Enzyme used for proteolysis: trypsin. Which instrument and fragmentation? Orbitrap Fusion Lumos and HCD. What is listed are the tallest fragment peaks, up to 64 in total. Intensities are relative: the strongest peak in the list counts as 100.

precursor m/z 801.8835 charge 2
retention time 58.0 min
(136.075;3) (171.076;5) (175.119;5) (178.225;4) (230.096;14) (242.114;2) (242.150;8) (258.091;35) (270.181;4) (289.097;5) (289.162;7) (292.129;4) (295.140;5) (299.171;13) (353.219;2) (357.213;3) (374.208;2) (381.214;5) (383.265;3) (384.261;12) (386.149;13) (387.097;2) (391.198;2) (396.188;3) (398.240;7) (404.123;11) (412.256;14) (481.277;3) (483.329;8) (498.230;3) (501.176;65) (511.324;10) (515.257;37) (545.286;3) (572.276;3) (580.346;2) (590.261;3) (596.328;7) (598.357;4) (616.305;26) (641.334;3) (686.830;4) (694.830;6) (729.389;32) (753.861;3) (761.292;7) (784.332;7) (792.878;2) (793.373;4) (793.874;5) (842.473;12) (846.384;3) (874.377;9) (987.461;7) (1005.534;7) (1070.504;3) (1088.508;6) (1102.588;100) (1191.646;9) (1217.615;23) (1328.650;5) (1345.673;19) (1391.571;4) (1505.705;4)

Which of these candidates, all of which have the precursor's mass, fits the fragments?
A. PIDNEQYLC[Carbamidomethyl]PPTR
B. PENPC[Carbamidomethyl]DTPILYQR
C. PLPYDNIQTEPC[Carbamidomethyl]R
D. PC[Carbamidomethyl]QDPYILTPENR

Answer: D
How many b and y ions does each candidate match? 2 for A, 3 for B, 2 for C and 18 for D.

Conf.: secure
What each peak is:
136.075 Y immonium
175.119 y(1)
230.096 a(2)
258.091 b(2)
289.097 int C[Carbamidomethyl]Q
289.162 y(2)
374.208 int PYI
386.149 b(3)
404.123 int C[Carbamidomethyl]QD
498.230 y(4)-NH3
501.176 b(4)
515.257 y(4)
616.305 y(5)
729.389 y(6)
761.292 b(6)
792.878 p-H2O^2
793.373 p-NH3^2
793.874 p-NH3^2 iso1
842.473 y(7)
846.384 a(7)
874.377 b(7)
987.461 b(8)
1005.534 y(8)
1070.504 b(9)-H2O
1088.508 b(9)
1102.588 y(9)
1217.615 y(10)
1328.650 y(11)-NH3
1345.673 y(11)
1505.705 y(12)